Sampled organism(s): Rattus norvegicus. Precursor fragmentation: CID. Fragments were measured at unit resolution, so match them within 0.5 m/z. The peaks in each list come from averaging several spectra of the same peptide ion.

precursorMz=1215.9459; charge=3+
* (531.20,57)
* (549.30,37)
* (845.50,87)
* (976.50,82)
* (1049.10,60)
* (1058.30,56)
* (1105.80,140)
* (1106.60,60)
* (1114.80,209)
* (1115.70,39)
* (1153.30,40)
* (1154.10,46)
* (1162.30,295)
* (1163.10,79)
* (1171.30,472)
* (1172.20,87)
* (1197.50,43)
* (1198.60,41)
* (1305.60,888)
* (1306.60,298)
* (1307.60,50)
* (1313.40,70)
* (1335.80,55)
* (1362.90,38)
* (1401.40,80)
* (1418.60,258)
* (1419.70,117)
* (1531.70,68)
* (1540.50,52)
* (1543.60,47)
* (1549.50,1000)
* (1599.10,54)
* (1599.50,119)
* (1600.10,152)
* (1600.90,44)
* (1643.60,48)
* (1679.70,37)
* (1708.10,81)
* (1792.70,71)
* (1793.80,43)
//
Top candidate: SFNTVPYIVGFNKQEFGWIIPTMMGNLLSEGR
Confidence: strong
Modified residues: none
Calculated monoisotopic mass: 3644.8160 Da
Organism: Rattus norvegicus
Assigned peaks: y8 845.50, y9 976.50, y12 1305.60, y13 1418.60, y14 1531.70, y20 2+ 1154.10, y23 2+ 1313.40, y24 2+ 1362.90, y27 2+ 1549.50, y28 2+ 1599.10, b5 549.30, b18 2+ 1058.30, b19 2+ 1114.80, b20 2+ 1171.30, b23 2+ 1335.80, b24 2+ 1401.40, b27 2+ 1543.60, b28 2+ 1600.10, b29 2+ 1643.60, b30 2+ 1708.10, b5-H2O 531.20, b18-H2O 2+ 1049.10, b19-H2O 2+ 1105.80, b20-H2O 2+ 1162.30, y12 isotope 1306.60, y13 isotope 1419.70